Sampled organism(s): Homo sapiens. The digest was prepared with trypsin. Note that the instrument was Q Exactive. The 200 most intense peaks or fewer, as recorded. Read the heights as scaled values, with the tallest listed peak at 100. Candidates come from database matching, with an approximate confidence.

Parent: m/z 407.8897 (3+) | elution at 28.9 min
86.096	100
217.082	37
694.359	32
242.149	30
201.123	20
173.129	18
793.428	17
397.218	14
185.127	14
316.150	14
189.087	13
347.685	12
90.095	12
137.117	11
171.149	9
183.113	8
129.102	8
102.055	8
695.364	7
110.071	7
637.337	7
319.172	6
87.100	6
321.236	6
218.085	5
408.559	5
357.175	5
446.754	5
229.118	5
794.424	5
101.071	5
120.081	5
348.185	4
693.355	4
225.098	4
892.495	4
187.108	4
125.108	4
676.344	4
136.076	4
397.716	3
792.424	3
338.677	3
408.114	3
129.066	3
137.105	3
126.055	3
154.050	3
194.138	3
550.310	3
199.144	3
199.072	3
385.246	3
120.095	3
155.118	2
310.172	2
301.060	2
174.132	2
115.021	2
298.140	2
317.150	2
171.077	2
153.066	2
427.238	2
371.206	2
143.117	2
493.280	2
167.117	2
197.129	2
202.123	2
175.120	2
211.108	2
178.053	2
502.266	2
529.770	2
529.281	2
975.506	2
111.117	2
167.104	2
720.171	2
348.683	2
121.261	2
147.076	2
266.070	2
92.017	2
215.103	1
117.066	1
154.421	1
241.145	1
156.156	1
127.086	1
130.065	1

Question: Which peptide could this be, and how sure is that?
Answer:
* LSEVVGSGK[Label:13C(6)15N(2)]DGR[Label:13C(6)15N(4)] [0.99]

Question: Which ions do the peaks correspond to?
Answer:
185.127 → y1
242.149 → y2
357.175 → y3
493.280 → y4
550.310 → y5
637.337 → y6
319.172 → y6^2
694.359 → y7
347.685 → y7^2
793.428 → y8
397.218 → y8^2
892.495 → y9
446.754 → y9^2
201.123 → b2
167.117 → y1-18
676.344 → y7-18
338.677 → y7-18^2
502.266 → y10-18^2
183.113 → b2-18
173.129 → a2
171.149 → int. VV-28
189.087 → int. SE-28
194.138 → int. GK[Label:13C(6)15N(2)]
199.072 → int. SE-18
199.144 → int. VV
211.108 → int. EV-18
217.082 → int. SE
229.118 → int. EV
298.140 → int. SEV-18
316.150 → int. SEV
86.096 → Imm-L/I
102.055 → Imm-E
87.100 → Imm-L/I isotope
174.132 → a2 isotope
218.085 → int. SE isotope
317.150 → int. SEV isotope
348.185 → y7^2 isotope
397.716 → y8^2 isotope
695.364 → y7 isotope